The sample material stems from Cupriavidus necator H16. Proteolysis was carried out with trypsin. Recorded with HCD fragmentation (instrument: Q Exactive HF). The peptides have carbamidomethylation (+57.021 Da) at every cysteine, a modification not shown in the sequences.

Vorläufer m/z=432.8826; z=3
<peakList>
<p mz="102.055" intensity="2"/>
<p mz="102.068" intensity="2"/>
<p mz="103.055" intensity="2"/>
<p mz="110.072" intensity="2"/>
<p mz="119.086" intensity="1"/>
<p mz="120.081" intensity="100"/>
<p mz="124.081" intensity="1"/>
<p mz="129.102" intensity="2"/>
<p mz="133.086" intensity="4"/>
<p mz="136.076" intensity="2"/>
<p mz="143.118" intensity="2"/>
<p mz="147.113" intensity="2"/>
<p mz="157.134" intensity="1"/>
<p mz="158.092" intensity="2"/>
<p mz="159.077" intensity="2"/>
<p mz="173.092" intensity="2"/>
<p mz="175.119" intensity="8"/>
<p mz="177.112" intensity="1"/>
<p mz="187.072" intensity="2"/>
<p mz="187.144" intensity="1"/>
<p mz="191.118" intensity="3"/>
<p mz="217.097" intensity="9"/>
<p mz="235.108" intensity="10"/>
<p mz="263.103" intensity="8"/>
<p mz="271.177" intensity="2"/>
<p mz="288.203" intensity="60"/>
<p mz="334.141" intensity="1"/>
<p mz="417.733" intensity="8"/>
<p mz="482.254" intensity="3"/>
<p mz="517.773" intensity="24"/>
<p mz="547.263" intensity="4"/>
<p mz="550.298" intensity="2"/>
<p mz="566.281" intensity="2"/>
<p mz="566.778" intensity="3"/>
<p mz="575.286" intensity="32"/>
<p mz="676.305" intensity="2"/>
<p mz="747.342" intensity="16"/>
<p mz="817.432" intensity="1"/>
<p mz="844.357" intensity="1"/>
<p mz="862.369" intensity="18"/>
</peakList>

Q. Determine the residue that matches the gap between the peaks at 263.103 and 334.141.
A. The step is 71.038; alanine (A) has residue mass 71.037 and matches it.

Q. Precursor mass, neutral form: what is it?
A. 1295.626 Da, calculated as (m/z − 1.00728) × 3.

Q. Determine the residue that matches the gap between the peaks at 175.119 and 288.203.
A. Difference 113.084, in line with leucine or isoleucine (L/I) (residue mass 113.084).

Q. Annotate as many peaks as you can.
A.
175.119 y1
288.203 y2
550.298 y4
417.733 y6++
482.254 y7++
517.773 y8++
575.286 y9++
263.103 b2
334.141 b3
747.342 b6
158.092 y1-NH3
271.177 y2-NH3
817.432 y6-NH3
566.281 y9-H2O++
566.778 y9-NH3++
235.108 a2
159.077 int DA-CO
187.072 int DA
547.263 int QRFD
102.055 imm. E
120.081 imm. F

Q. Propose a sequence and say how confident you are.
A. FDAEQRFDLR 0.99

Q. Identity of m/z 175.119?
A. m/z 175.119 = y1; the last residue (R), charge 1+.